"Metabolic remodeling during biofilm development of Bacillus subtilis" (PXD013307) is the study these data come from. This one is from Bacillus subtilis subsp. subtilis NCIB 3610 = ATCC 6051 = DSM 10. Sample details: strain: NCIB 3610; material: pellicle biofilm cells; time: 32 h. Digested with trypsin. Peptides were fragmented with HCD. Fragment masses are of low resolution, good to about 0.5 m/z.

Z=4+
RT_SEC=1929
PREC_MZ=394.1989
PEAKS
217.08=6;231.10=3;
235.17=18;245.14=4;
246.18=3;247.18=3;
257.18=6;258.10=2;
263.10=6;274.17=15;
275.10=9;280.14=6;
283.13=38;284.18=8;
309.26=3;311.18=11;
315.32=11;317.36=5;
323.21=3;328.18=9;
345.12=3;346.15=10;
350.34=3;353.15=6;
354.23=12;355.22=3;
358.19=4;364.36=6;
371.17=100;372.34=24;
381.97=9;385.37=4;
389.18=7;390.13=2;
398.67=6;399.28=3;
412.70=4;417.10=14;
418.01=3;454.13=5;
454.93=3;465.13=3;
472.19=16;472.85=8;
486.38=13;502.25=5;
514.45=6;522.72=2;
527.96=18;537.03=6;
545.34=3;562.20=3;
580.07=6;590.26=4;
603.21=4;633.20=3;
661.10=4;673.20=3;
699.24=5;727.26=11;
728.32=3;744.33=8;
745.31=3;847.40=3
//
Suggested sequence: FYAAHHPFTMPVR [high]
Monoisotopic mass: 1572.7660 Da
Backbone bonds with an ion: 8 of 12
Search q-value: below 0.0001
Protein match: Aspartate--tRNA(Asp/Asn) ligase (aspS, O32038)
Protein positions: 447-459
Species: Bacillus subtilis
Neutral mass: 1572.766 Da
Fragment annotation: 371.17 (y3), 283.13 (a2), 372.34 (y3 iso1), 527.96 (b9-H2O(2+)), 274.17 (y2), 486.38 (b8(2+)), 354.23 (y3-NH3 or a3), 727.26 (b6), 311.18 (b2), 353.15 (y3-H2O), 502.25 (y4), 603.21 (y5), 590.26 (b5), 412.70 (b7(2+)), 728.32 (b6 iso1), 847.40 (y7)